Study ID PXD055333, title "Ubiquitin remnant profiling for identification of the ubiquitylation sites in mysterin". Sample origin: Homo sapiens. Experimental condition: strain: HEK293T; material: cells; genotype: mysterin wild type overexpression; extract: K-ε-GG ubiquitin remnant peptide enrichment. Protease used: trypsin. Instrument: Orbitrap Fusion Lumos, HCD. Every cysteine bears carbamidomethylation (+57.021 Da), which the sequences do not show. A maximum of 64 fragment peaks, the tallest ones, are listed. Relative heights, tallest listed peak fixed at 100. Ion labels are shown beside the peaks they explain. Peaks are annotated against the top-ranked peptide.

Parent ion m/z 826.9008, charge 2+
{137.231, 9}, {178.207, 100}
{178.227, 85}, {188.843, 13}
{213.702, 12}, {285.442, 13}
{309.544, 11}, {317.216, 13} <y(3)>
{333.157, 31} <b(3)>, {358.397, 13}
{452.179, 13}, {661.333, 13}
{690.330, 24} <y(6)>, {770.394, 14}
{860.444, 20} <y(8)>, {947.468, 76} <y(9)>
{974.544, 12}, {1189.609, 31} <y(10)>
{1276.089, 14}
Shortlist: {"AFNMK[GG]SAVEDEGLK": "probable, 90%"}
Precursor error: -0.3 ppm
Matched intensity: 38%
Backbone bonds with an ion: 6 of 13
Protein: Heat shock 70 kDa protein 1A (HSPA1A, P0DMV8)
Residues: 546-559
Residues the ladder does not order: A1-N3, A7-V8, E9-E11, G12-K14